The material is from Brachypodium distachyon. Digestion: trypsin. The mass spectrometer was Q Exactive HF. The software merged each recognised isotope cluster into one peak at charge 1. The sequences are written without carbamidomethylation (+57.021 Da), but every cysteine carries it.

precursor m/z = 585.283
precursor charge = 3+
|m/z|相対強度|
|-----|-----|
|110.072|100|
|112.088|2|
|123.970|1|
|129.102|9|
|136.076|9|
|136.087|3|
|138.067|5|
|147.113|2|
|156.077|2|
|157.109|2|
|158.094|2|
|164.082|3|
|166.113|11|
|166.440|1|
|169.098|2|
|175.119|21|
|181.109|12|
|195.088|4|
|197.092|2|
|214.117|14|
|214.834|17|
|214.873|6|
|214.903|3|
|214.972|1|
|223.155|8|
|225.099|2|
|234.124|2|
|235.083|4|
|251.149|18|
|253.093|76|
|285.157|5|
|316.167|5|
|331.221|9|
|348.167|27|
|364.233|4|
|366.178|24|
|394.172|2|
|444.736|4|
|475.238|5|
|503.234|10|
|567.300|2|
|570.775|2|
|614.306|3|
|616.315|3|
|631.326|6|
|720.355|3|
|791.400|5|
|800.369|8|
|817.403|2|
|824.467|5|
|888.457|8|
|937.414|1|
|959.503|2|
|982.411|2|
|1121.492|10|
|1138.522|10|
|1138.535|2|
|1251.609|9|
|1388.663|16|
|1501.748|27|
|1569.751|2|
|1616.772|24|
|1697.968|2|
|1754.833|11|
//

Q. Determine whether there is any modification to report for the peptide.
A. No modification to report.

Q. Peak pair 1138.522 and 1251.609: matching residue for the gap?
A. The spacing comes out at 113.087. That corresponds to leucine or isoleucine (L/I), residue mass 113.084.

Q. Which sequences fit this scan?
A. HDLHISAYGEGNERR
Probability: 99%

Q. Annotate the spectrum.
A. imm(H) at 110.072; b2 at 253.093; y13 at 1501.748; b3-H2O at 348.167; b3 at 366.178; y14 at 1616.772; y1 at 175.119; internal LH at 251.149; y12 at 1388.663; y2²⁺ at 166.113; b4 at 503.234; y10 at 1138.522; y10-NH3 at 1121.492; y11 at 1251.609; y2 at 331.221; imm(Y) at 136.076; internal LH-CO at 223.155; y7-NH3 at 800.369; y5 at 631.326; y5²⁺ at 316.167; a4 at 475.238; b2-H2O at 235.083; internal LHI at 364.233; b5 at 616.315; y5-NH3 at 614.306; imm(R-NH3) at 112.088; y1-NH3 at 158.094; a2 at 225.099; y1-H2O at 157.109